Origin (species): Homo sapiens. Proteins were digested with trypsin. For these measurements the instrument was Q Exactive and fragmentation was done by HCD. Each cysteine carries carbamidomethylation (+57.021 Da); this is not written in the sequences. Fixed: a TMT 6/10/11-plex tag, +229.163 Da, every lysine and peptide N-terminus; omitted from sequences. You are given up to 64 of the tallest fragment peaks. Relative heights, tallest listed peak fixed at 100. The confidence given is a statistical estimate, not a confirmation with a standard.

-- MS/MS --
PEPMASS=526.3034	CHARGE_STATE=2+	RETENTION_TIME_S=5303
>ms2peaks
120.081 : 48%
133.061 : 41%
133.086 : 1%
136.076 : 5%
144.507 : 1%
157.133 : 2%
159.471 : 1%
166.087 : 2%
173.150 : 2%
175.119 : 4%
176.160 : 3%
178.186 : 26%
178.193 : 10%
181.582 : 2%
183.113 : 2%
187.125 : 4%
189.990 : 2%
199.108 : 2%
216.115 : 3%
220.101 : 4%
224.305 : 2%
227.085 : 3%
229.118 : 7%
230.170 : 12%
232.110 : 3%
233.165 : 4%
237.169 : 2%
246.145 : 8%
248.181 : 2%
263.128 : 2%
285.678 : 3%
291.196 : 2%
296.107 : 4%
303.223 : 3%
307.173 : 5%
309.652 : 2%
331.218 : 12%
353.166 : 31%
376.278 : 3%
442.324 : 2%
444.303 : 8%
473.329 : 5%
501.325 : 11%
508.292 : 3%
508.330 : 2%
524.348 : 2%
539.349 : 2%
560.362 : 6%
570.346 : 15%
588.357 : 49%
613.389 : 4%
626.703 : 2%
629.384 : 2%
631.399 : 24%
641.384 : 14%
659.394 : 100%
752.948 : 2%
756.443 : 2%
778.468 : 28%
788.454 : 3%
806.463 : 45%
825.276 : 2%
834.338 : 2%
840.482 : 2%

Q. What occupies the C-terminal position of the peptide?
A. That is asparagine (N).

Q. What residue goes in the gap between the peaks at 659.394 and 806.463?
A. That is a gap of 147.069, so it matches phenylalanine (F) (residue mass 147.068).

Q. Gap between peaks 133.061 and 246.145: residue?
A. A gap of 113.084 fits leucine or isoleucine (L/I), residue mass 113.084.

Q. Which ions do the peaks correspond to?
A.
120.08	F immonium
133.06	y1
229.12	y2-NH3
230.17	cleaved tag
246.15	y2
303.22	a1
331.22	b1
444.30	b2
473.33	a3
501.33	b3
560.36	a4
570.35	b4-H2O
588.36	b4
631.40	a5
641.38	b5-H2O
659.39	b5
778.47	a6
788.45	b6-H2O
806.46	b6

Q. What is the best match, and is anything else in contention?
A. TLGSAFLN, confident

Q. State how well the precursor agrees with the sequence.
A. The error is +0.9 ppm, given a calculated m/z of 526.3029.

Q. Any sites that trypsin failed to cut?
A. Missed sites: 0.